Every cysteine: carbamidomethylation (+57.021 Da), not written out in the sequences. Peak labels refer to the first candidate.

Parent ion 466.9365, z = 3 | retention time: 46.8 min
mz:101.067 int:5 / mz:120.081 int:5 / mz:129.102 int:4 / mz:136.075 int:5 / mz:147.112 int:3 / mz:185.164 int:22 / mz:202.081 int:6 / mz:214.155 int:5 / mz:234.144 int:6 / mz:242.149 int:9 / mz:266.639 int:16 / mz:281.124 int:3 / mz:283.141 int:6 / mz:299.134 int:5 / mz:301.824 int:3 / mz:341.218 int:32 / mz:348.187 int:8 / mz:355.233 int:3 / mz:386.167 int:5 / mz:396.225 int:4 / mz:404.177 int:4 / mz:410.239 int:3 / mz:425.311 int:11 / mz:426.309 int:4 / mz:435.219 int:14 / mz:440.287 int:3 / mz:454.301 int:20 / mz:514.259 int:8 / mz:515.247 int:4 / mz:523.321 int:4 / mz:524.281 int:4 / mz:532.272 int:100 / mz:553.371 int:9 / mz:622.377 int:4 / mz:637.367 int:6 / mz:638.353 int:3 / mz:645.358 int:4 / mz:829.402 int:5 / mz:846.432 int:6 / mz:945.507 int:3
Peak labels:
| m/z | ion |
|---|---|
| 147.112 | y1 +K |
| 234.144 | y2 +S |
| 348.187 | y3 +N |
| 435.219 | y4 +S |
| 532.272 | y5 +P |
| 266.639 | y5++ |
| 645.358 | y6 +L |
| 846.432 | y8 +SN |
| 945.507 | y9 +V |
| 341.218 | b3 +VIQ |
| 454.301 | b4 +L |
| 553.371 | b5 +V |
| 129.102 | y1-H2O |
| 514.259 | y5-H2O |
| 515.247 | y5-NH3 |
| 829.402 | y8-NH3 |
| 185.164 | a2 |
| 426.309 | a4 |
| 202.081 | int SN |
| 214.155 | int IQ-CO |
| 242.149 | int IQ |
| 281.124 | int PSN-H2O |
| 299.134 | int PSN |
| 355.233 | int IQL |
| 386.167 | int PSNS |
Likeliest peptide: VIQLVSNLPSNSK
ID confidence: firm, 99%
Modified residues: none; Formula: C61H107N17O20; Monoisotopic mass: 1397.7878 Da; Error: -0.1 ppm; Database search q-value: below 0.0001; Organism: Sordaria macrospora; Order not fixed by the main ion series: V1-Q3, S6-N7

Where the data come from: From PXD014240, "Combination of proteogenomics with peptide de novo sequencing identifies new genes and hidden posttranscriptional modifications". The sample originates from Sordaria macrospora. Recorded for this sample: strain: R19027 (wild type); genotype: wild type; genome: PRJNA391581; material: mycelium; time: 7 days; medium: BMM liquid medium; method: trypsin digestion, pH 8. Peptides were produced with trypsin as the protease.